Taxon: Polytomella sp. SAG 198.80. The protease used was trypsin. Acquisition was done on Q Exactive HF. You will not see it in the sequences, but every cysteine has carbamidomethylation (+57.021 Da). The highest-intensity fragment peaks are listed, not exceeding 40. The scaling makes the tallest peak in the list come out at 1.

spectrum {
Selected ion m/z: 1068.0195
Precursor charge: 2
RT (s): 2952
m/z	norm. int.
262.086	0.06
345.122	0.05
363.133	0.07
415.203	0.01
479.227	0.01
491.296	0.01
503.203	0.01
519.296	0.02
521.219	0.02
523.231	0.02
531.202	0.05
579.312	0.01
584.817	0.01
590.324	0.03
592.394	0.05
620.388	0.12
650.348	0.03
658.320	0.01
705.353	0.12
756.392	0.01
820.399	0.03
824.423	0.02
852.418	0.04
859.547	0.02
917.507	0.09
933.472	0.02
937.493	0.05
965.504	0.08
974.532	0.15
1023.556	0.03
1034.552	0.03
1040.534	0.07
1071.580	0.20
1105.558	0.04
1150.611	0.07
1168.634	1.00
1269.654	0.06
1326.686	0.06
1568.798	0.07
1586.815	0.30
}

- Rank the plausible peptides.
  M[+15.9949]NTWPYGTPPGPGIADFIGK 99%

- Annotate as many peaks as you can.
  262.09 → b2
345.12 → b3-H2O
363.13 → b3
531.20 → b4-H2O
579.31 → y5
584.82 → y12++
650.35 → y6
917.51 → y9
974.53 → y10
1071.58 → y11
1150.61 → y12-H2O
1168.63 → y12
1326.69 → y14
1568.80 → y16-H2O
1586.82 → y16

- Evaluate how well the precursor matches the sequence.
  From the calculated m/z, 1068.0170, an error of +2.4 ppm follows.

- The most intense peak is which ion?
  That peak, m/z 1168.634, is y12: the last 12 residues (PPGPGIADFIGK), charge 1+.

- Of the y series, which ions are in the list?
  y5, y6, y9, y10, y11, y12, y14 and y16.